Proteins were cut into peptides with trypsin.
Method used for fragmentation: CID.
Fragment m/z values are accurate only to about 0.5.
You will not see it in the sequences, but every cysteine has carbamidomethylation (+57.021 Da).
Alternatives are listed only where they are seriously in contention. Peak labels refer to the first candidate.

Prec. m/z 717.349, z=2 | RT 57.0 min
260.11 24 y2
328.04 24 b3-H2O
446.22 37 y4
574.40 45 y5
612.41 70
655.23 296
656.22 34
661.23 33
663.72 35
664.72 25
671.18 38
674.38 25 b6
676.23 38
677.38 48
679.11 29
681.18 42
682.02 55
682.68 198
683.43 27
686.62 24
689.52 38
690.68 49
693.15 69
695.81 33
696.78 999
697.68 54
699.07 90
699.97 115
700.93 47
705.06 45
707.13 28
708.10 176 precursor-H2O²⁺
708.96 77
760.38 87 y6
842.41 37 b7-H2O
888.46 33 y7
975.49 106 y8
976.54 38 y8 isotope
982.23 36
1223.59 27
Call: ESELSQWQADLK
Reliability: 99%
Competing matches: none in contention
Modified residues: none | Theoretical neutral mass: 1432.6834 Da | Cleavages seen: 6 of 11 | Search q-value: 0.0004 | Precursor neutral mass: 1432.683 Da